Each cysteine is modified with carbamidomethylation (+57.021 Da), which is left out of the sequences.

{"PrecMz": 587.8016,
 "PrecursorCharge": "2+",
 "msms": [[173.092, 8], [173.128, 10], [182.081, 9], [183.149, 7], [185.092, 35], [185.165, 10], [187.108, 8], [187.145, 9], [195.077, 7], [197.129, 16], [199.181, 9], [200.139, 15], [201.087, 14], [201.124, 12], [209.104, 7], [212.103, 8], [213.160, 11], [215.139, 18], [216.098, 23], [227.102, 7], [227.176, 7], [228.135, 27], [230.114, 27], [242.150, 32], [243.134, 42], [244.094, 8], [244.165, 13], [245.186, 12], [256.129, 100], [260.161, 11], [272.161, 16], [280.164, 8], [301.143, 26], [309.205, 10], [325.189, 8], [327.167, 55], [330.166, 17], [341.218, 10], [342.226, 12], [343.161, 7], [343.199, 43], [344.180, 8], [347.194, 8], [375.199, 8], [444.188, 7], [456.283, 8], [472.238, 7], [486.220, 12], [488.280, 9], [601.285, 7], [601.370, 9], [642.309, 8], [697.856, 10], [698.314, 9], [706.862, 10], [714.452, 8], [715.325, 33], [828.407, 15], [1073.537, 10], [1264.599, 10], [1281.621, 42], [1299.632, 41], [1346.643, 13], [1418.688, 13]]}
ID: TQLEENISQL - 0.99
Chemical formula: C49H83N13O20
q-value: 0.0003
Neutral mass: 1173.589 Da
Order taken from the database: Q9-L10
Ions assigned: 260.161 -> y2, 347.194 -> y3, 1073.537 -> y9, 230.114 -> b2, 343.199 -> b3, 472.238 -> b4, 601.285 -> b5, 715.325 -> b6, 828.407 -> b7, 242.150 -> y2-H2O, 243.134 -> y2-NH3, 330.166 -> y3-NH3, 212.103 -> b2-H2O, 325.189 -> b3-H2O, 486.220 -> internal LEEN

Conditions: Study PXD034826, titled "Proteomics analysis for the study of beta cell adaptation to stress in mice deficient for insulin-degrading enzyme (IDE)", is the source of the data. In terms of species, the sample is from Mus musculus. Recorded for this sample: strain: NOD; material: pancreatic islets. Cleavage enzyme: trypsin. Which instrument? timsTOF. Charge deconvolution was applied to those fragments whose charge was readable.